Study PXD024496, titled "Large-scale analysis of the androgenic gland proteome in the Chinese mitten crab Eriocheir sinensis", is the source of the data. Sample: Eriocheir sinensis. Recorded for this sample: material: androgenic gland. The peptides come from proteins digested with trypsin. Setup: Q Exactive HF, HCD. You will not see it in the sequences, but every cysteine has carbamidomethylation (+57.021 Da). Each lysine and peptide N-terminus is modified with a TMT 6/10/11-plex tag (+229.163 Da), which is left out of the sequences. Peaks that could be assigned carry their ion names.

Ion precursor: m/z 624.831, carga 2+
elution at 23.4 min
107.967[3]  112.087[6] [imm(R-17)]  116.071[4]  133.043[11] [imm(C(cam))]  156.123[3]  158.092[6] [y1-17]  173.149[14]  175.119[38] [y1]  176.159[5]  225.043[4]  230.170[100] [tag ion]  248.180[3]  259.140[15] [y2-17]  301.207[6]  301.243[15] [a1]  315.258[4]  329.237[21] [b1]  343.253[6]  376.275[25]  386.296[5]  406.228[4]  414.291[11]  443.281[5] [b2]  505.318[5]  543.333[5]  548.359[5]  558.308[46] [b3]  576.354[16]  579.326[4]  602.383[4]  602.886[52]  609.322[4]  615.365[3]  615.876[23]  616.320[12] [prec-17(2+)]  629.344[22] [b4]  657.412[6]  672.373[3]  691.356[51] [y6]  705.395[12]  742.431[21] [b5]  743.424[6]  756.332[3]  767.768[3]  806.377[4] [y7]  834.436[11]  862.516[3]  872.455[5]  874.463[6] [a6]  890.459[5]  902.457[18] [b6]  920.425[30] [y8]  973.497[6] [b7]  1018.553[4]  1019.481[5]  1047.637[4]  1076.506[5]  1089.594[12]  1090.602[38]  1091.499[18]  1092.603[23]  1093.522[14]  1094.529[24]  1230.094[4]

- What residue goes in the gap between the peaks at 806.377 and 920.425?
  The distance between the peaks is 114.048, which fits the residue mass of asparagine (N), 114.043.

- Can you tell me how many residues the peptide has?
  It contains 9 residues.

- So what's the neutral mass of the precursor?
  1247.647 Da, the result of (m/z minus 1.00728) times 2.

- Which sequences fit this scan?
  VNDALCATR, confident

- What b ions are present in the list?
  b1, b2, b3, b4, b5, b6 and b7.

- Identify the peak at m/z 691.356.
  It is y6 at m/z 691.356: the last 6 residues (ALCATR), charge 1+.

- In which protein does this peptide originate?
  Heat shock protein 60 (HSP60, A0A0H4ADE0), residues 420 to 428.

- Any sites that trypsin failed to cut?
  No.